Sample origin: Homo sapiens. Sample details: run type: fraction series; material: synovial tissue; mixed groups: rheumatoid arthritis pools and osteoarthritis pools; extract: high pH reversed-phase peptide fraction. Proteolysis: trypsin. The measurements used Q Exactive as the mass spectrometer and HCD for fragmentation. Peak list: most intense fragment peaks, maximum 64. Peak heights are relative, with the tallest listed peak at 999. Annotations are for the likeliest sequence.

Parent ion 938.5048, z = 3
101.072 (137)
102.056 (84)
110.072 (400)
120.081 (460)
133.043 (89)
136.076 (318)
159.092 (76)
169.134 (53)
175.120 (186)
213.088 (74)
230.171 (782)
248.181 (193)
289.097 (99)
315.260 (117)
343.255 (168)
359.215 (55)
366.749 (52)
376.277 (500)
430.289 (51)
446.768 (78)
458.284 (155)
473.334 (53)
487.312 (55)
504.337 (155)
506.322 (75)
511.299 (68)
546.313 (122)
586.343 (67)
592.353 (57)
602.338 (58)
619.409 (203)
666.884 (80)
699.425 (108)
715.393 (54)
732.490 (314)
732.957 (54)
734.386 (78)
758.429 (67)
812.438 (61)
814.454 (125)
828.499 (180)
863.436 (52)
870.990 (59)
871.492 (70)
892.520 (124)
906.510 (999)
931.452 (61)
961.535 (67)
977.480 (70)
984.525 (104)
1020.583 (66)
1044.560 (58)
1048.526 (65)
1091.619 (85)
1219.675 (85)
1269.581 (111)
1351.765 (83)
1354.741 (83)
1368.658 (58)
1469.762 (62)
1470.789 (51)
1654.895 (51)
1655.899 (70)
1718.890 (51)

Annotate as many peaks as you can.
101.072 imm(Q), 102.056 imm(E), 133.043 imm(C(cam)), 136.076 imm(Y), 230.171 tag ion, 376.277 y1, 487.312 y2-NH3, 504.337 y2, 506.322 b2, 602.338 y3-NH3, 619.409 b3, 732.490 b4, 734.386 y4, 863.436 y5, 892.520 b5, 977.480 y6, 1020.583 b6, 1091.619 b7, 1219.675 b8, 1269.581 y8, 1368.658 y9

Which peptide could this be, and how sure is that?
[+229.1629]-YLLLC[+57.0215]QAQLLVYENEDDQK[+229.1629]
Probability correct: 98%

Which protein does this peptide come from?
Pleckstrin homology domain-containing family O member 2 (PLEKHO2, Q8TD55), residues 40 to 58.

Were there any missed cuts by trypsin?
Zero missed sites.

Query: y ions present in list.
y1, y2, y4, y5, y6, y8 and y9.

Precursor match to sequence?
+7.2 ppm, based on a calculated m/z of 938.4980.